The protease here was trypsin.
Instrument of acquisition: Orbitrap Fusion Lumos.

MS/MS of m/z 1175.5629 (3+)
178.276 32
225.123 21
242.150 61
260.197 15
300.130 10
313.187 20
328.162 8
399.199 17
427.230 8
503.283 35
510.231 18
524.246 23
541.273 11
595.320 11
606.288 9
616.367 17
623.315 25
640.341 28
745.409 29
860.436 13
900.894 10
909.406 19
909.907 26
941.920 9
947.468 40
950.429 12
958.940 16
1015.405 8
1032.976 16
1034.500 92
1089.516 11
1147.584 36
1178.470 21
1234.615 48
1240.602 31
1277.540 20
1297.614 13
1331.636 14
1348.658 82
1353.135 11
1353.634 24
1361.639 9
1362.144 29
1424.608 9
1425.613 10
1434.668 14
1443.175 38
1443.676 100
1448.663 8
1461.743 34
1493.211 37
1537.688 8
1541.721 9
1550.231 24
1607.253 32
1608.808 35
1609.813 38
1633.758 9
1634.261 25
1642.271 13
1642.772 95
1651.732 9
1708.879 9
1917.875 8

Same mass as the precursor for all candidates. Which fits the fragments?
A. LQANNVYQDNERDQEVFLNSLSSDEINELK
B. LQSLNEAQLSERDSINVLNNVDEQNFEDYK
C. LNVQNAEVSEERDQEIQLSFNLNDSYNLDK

LQANNVYQDNERDQEVFLNSLSSDEINELK, candidate A.

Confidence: 99%
Labelled peaks: y2 260.197 | y4 503.283 | y5 616.367 | y6 745.409 | y7 860.436 | y8 947.468 | y9 1034.500 | y10 1147.584 | y11 1234.615 | y12 1348.658 | y13 1461.743 | y14 1608.808 | y22^2 1297.614 | y23^2 1361.639 | y24^2 1443.175 | y28^2 1642.271 | b2 242.150 | b3 313.187 | b4 427.230 | b5 541.273 | b6 640.341 | b15^2 909.406 | b16^2 958.940 | y12-NH3 1331.636 | y23-NH3^2 1353.135 | y24-NH3^2 1434.668 | y28-NH3^2 1633.758 | b2-NH3 225.123 | b5-NH3 524.246 | b6-NH3 623.315 | b15-NH3^2 900.894 | b16-NH3^2 950.429 | int(ANN) 300.130 | int(NNV) 328.162 | int(ANNV) 399.199 | b15^2 isotope 909.907 | y23-NH3^2 isotope 1353.634 | y24^2 isotope 1443.676 | y14 isotope 1609.813 | y28-NH3^2 isotope 1634.261